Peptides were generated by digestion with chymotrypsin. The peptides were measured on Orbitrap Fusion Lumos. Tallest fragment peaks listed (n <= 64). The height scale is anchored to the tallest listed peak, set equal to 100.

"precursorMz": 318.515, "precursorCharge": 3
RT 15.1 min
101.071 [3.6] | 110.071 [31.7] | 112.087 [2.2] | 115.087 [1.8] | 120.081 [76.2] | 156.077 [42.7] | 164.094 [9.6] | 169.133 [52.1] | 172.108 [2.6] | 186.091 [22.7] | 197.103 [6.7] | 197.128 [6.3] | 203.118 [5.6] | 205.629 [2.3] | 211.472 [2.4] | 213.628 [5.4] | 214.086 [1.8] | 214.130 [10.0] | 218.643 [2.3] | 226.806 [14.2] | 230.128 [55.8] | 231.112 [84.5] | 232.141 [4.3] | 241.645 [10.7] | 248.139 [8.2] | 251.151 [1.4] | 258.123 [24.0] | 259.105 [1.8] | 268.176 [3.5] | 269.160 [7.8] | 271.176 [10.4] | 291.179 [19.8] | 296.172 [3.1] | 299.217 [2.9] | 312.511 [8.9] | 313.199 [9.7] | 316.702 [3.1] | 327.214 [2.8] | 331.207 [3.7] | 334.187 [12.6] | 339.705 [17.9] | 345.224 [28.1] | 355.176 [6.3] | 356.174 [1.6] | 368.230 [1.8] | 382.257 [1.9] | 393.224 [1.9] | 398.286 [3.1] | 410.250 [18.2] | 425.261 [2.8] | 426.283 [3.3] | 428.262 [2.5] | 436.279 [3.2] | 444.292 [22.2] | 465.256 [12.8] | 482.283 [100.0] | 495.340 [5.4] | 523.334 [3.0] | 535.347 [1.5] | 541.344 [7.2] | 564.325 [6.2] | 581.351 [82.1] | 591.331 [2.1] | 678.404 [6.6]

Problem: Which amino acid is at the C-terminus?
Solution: Histidine, i.e. H.

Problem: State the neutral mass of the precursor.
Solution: 952.523 Da, from (m/z − 1.00728) × 3.

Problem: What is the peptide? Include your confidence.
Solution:
#1 QFPVGRIH (confidence 0.99)

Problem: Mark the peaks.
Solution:
101.071,a1
110.071,imm H
112.087,imm R-NH3
120.081,imm F
156.077,y1
169.133,internal PV-CO
197.128,internal PV
214.130,internal GR
226.806,y6^3
241.645,y4^2
248.139,a2
251.151,y2-H2O
258.123,b2-H2O
259.105,b2-NH3
269.160,y2
291.179,y5^2
312.511,precursor-H2O^3
313.199,internal VGR
327.214,internal GRI
334.187,b6-H2O^2
339.705,y6^2
355.176,b3-H2O
410.250,internal PVGR
425.261,y3
426.283,internal VGRI
465.256,y4-NH3
482.283,y4
523.334,internal PVGRI
564.325,y5-NH3
581.351,y5
678.404,y6